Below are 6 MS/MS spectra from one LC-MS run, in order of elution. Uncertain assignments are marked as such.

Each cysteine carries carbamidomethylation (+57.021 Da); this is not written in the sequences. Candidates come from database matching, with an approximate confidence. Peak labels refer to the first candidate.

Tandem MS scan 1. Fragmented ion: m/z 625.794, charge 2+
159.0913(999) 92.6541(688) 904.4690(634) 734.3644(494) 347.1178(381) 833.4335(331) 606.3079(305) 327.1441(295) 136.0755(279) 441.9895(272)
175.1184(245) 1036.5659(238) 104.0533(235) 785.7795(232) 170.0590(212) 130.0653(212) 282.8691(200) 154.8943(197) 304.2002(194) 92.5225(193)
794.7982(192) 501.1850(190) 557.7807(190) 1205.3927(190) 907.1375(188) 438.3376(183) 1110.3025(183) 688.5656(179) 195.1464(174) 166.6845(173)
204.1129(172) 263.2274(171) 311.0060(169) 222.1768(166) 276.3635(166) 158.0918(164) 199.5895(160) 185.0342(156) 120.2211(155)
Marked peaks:
- immonium W, 159.0913
- b2, 347.1178
- y5, 606.3079
- y7, 734.3644
- y8, 833.4335
- y9, 904.4690
Candidate: WCAVGATETQK, probability 90%
Bond coverage: 4 of 10

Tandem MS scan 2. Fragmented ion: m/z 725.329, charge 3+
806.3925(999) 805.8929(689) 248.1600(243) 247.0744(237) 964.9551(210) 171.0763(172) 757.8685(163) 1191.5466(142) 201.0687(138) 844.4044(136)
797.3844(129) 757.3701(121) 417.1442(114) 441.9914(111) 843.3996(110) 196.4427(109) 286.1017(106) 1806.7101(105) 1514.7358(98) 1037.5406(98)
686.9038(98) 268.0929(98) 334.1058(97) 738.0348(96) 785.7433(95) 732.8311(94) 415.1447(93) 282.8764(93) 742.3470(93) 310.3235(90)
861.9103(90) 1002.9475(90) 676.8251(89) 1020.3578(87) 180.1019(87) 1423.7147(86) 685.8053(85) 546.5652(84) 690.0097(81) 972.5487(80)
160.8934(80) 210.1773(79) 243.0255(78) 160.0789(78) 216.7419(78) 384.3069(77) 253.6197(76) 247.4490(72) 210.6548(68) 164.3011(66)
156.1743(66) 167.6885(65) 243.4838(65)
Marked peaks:
- b2, 247.0744
- y2, 248.1600
- b3, 334.1058
- b4-H2O, 417.1442
- y12++, 757.3701
- y12++ iso1, 757.8685
- y13-NH3++, 797.3844
- y13++, 805.8929
- y13++ iso1, 806.3925
- y8, 1037.5406
Candidate: MDSTEPPYSENRYNEITK, probability 90%
Bond coverage: 6 of 17

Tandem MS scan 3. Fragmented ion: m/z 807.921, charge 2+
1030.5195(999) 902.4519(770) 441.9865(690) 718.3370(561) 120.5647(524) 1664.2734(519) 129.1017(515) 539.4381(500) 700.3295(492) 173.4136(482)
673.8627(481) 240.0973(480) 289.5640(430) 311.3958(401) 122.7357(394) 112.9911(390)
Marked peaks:
- y1-H2O, 129.1017
- y6-H2O, 700.3295
- y6, 718.3370
- y8, 902.4519
- y9, 1030.5195
Candidate: LTEQLQALQEEGQK, probability 60%

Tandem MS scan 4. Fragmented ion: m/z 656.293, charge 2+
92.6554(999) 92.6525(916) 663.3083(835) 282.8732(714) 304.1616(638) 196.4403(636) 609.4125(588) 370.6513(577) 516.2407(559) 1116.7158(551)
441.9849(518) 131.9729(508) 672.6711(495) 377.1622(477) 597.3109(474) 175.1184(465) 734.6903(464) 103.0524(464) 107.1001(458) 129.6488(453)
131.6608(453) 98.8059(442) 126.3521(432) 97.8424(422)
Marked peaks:
- y1, 175.1184
- y2, 304.1616
- y4, 516.2407
- y5, 663.3083
Candidate: GCGFVQFPDER, probability 90%
Bond coverage: 4 of 10

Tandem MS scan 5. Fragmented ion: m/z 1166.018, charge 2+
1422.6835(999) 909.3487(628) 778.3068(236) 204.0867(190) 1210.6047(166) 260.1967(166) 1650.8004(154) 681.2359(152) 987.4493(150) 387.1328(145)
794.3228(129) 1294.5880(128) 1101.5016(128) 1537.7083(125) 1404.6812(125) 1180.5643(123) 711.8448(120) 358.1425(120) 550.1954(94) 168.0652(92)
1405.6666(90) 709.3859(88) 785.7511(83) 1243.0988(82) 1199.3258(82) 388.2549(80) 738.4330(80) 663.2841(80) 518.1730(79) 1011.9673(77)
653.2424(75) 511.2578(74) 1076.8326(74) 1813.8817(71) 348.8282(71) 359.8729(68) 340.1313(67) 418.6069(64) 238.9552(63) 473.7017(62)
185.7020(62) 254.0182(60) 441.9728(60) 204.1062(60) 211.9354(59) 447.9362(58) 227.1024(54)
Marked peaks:
- internal PE, 227.1024
- y2, 260.1967
- b3-H2O, 340.1313
- b3, 358.1425
- internal PEC, 387.1328
- y4, 388.2549
- b4, 518.1730
- internal PECY, 550.1954
- a5, 653.2424
- internal PECYL, 663.2841
- b5, 681.2359
- y7, 709.3859
- y13++, 711.8448
- internal PECYLD, 778.3068
- b6, 794.3228
- b7, 909.3487
- y17++, 987.4493
- y11, 1210.6047
- y13-H2O, 1404.6812
- y13-NH3, 1405.6666
- y13, 1422.6835
- y14, 1537.7083
- y15, 1650.8004
Candidate: MPECYLDPDTERDASYGALK, probability 90%
Bond coverage: 9 of 19

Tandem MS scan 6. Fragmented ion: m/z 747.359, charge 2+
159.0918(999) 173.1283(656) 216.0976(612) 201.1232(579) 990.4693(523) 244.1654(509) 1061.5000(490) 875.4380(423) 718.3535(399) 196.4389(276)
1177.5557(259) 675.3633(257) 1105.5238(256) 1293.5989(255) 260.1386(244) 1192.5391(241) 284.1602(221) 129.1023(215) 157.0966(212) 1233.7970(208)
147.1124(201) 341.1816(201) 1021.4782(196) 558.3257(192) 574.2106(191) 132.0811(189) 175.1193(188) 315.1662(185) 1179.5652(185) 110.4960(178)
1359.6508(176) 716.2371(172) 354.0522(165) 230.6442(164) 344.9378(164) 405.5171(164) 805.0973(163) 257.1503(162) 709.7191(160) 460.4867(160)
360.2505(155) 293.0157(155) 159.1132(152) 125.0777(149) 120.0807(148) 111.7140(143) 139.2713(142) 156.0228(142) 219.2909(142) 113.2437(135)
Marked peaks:
- a2, 173.1283
- y1, 175.1193
- b2, 201.1232
- b3-H2O, 284.1602
- y5, 675.3633
- y7, 875.4380
- y8, 990.4693
- y9, 1061.5000
- y10, 1192.5391
- y11, 1293.5989
Candidate: SLTMADAELNCIR, probability 99%
Bond coverage: 7 of 12

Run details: The origin of the sample is Sparus aurata. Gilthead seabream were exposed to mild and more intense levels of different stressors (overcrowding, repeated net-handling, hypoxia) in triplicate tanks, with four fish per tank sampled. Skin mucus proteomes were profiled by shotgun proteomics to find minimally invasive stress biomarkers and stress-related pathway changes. Experimental condition: material: skin mucus; treatment: hypoxia. Proteins were proteolysed with trypsin. The instrument was Q Exactive.